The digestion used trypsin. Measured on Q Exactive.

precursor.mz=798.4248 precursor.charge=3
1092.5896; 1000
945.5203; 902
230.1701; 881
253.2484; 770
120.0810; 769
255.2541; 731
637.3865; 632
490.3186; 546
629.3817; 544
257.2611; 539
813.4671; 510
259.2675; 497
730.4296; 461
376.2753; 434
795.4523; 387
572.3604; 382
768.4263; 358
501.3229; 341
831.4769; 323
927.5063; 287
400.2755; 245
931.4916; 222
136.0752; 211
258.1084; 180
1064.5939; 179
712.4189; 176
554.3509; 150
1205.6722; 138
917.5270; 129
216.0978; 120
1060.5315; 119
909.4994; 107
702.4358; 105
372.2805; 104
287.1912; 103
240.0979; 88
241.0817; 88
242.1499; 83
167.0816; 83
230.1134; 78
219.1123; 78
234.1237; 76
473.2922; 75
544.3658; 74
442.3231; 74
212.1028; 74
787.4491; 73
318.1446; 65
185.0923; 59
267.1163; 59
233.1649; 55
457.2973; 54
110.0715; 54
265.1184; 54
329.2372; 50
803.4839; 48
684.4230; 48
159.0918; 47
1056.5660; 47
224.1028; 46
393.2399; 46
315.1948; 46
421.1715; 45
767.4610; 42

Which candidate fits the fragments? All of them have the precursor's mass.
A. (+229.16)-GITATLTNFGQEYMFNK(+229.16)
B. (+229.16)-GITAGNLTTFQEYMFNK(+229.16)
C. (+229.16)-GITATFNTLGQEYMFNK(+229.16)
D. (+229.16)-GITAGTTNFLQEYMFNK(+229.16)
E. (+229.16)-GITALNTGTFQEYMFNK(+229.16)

The peptide is (+229.16)-GITAGTTNFLQEYMFNK(+229.16) (D).

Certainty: 0.99
Interpreted peaks:
  120.0810 immonium F
  136.0752 immonium Y
  212.1028 int TAG-18
  216.0978 int TN
  230.1134 int TAG
  230.1701 intact tag
  240.0979 int QE-18
  242.1499 int LQ
  258.1084 int QE
  287.1912 b1
  372.2805 a2
  376.2753 y1
  400.2755 b2
  421.1715 int QEY
  473.2922 y2-17
  490.3186 y2
  501.3229 b3
  544.3658 a4
  554.3509 b4-18
  572.3604 b4
  629.3817 b5
  637.3865 y3
  702.4358 a6
  712.4189 b6-18
  730.4296 b6
  768.4263 y4
  803.4839 a7
  813.4671 b7-18
  831.4769 b7
  917.5270 a8
  927.5063 b8-18
  931.4916 y5
  945.5203 b8
  1060.5315 y6
  1064.5939 a9
  1092.5896 b9
  1205.6722 b10